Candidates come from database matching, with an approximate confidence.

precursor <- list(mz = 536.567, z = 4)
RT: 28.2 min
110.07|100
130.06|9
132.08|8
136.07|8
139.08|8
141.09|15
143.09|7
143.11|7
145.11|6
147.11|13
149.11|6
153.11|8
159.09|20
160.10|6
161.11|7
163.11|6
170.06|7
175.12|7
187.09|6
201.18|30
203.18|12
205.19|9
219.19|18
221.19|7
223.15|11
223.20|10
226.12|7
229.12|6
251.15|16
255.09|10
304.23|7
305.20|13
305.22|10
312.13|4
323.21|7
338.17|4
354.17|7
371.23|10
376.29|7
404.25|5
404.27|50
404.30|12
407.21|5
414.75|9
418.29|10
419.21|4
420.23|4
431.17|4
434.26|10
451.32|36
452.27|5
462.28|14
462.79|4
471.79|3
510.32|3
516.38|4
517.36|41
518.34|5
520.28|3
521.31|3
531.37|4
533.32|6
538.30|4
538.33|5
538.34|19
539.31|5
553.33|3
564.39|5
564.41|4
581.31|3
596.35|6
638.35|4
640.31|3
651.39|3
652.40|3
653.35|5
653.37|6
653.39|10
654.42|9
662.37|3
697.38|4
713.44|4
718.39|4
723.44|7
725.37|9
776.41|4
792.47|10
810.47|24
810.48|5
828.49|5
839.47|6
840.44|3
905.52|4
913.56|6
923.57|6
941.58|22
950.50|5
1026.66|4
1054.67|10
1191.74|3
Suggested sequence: [iTRAQ8plex]-VIHSSLIHLWNSK[iTRAQ8plex] at M+1 (50%); or [iTRAQ8plex]-VIHSSLIHLWN[Deamidated]SK[iTRAQ8plex] (35%); or none of these (15%)
The extra dalton could be deamidation or an isotope peak.
Protein: Agglutinin (Ahy_B09g099017, A0A444XSM6) | Taxon: Arachis hypogaea | Precursor neutral mass: 2142.239 Da (M+1 peak)
Peak identities, taking the likeliest candidate: Imm-H (110.07), b(1) (404.27), b(2) (517.36), y(1) (451.32), b(6) (941.58), Imm-W (159.09), y(2) (538.34), b(6)-H2O^2 (462.28), b(4)^2 (371.23), b(7) (1054.67), b(3) (654.42), b(5)^2 (414.75), a(1) (376.29), b(4)-H2O (723.44), b(8)^2 (596.35), b(6)-H2O (923.57), b(5)-H2O (810.48), b(5) (828.49), a(7) (1026.66), int. HSS (312.13), y(3) (652.40)

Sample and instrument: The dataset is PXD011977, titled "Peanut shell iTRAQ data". Sample origin: Arachis hypogaea. The protein sample was treated with trypsin for digestion. The data come from TripleTOF 5600.